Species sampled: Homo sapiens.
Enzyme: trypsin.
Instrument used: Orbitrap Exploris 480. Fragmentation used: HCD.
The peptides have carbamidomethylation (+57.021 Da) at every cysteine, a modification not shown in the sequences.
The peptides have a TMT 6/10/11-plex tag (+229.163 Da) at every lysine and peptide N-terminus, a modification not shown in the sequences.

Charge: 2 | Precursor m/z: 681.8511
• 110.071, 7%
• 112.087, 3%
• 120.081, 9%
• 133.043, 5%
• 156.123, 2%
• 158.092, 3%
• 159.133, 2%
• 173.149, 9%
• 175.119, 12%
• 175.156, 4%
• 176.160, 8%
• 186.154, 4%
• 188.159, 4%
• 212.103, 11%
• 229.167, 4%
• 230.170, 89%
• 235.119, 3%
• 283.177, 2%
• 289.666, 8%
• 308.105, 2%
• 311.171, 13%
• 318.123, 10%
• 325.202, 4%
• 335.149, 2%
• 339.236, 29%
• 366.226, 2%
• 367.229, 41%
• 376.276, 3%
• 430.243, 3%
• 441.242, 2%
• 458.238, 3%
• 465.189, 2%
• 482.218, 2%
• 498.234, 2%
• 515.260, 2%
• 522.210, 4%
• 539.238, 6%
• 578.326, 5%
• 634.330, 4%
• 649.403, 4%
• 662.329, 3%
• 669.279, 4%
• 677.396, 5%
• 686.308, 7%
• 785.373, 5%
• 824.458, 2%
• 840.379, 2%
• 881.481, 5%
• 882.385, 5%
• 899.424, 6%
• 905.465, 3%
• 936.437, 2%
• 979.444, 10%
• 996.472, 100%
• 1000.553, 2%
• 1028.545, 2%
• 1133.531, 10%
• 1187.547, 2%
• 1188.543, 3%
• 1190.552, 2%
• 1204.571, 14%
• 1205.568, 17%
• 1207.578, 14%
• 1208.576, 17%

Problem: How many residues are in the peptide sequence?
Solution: 9 amino acid residues.

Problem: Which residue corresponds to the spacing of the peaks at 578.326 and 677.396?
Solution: The gap is 99.070, which matches valine (V), residue mass 99.068.

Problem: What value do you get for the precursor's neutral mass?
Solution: Mass (neutral) 1361.688 Da, computed as (m/z − 1.00728) × 2.

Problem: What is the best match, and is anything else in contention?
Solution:
#1 HPNVFGFCR (confidence 99%)

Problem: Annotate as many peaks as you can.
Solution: 175.12 y1+; 335.15 y2+; 482.22 y3+; 539.24 y4+; 686.31 y5+; 785.37 y6+; 899.42 y7+; 996.47 y8+; 367.23 b1+; 578.33 b3+; 677.40 b4+; 824.46 b5+; 881.48 b6+; 441.24 b6++; 1028.55 b7+; 158.09 y1-NH3+; 318.12 y2-NH3+; 465.19 y3-NH3+; 522.21 y4-NH3+; 669.28 y5-NH3+; 882.39 y7-NH3+; 979.44 y8-NH3+; 339.24 a1+; 1000.55 a7+; 212.10 internal-PN; 308.11 internal-FC; 311.17 internal-PNV; 458.24 internal-PNVF; 515.26 internal-PNVFG; 662.33 internal-PNVFGF; 110.07 imm. H; 112.09 imm. R-NH3; 120.08 imm. F; 133.04 imm. C(cam); 230.17 whole tag

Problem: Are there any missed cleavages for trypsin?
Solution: None were missed.

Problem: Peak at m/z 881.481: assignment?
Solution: The peak at m/z 881.481 is assigned to b6+, which represents the first 6 residues (HPNVFG), charge 1+.

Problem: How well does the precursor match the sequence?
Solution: The calculated m/z comes out at 681.8506, for an error of +0.8 ppm.

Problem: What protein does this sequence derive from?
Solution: Histidine-rich glycoprotein (HRG, P04196), residues 211 to 219.